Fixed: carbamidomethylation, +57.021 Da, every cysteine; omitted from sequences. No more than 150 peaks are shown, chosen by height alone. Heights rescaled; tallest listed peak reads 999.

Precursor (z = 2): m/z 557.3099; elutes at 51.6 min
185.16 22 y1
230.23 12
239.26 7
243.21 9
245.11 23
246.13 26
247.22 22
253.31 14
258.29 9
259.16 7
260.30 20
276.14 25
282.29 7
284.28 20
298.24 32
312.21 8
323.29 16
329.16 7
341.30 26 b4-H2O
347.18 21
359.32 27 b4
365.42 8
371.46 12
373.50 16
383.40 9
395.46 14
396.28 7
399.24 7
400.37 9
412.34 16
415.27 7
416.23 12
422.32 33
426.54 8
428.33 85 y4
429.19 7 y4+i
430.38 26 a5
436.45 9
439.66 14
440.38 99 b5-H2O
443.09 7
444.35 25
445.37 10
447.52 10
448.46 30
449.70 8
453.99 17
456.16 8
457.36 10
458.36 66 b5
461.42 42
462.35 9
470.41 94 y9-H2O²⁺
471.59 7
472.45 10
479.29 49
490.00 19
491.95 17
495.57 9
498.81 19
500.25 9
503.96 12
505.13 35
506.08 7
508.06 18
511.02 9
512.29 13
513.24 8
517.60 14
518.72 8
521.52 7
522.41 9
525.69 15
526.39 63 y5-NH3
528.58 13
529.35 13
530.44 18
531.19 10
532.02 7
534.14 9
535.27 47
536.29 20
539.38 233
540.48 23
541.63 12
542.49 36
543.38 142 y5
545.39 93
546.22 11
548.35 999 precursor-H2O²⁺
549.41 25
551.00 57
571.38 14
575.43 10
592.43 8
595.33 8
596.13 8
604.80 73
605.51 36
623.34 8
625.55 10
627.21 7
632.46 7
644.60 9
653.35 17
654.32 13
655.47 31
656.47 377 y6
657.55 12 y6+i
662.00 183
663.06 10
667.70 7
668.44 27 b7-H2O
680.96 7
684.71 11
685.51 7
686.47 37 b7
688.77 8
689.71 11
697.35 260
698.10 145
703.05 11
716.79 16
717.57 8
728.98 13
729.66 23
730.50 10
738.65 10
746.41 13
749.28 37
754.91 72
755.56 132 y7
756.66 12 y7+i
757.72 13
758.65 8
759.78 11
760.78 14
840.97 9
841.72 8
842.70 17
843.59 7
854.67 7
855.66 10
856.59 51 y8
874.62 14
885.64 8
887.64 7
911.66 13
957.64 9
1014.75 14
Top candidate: VGTTVLDGSVR[Label:13C(6)15N(4)] 0.99
Elemental formula: C40[13C]6H82N10[15N]4O17; Backbone bonds with an ion: 6 of 10; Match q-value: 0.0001; From protein: ATP synthase subunit delta (atpH, A6QIV0); Protein positions: 155-165; Observed mass: 1112.605 Da; Stretches of unproven order: V1-T3, G8-V10

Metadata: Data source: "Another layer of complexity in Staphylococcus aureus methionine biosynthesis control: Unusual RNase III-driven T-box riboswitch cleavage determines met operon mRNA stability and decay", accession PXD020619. The sample was prepared from Staphylococcus aureus subsp. aureus str. Newman. Protease for the digest: trypsin. Note that fragmentation was by CID. Expect fragment mass errors of up to 0.5 m/z.